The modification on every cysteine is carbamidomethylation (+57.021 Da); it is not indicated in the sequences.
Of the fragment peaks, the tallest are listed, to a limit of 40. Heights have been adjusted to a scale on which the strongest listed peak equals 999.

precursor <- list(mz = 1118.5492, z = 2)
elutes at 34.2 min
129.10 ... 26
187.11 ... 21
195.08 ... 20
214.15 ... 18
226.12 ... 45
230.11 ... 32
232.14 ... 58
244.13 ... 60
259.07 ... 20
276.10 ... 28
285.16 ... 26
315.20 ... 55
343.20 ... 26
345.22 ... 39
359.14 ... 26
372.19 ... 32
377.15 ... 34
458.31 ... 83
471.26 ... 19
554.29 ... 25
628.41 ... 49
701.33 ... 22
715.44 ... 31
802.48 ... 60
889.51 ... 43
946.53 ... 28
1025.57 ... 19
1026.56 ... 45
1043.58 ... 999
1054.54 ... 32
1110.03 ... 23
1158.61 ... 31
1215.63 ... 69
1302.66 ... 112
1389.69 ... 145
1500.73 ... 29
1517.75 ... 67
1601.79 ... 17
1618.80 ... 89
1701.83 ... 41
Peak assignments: none
Putative IDs: none found
Observed mass: 2235.084 Da

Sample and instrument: Taxonomy: Prevotella intermedia ATCC 25611 = DSM 20706. The study characterises C-terminal glycosylation and signal cleavage of type IX secretion system cargo proteins in Prevotella intermedia, which carry short or long C-terminal signal domains. Membrane and outer membrane vesicle fractions were partially deglycosylated, separated by SDS-PAGE into gel segments and analysed by LC-MS/MS; culture fluid proteins below 10 kDa were analysed to locate cleavage sites. Conditions of this sample: strain: ATCC 25611; medium: brain-heart infusion and tryptic soy broth with hemin, vitamin K and cysteine; time: 24 h growth. Proteins were digested with trypsin. MS/MS acquired on Orbitrap Fusion Lumos.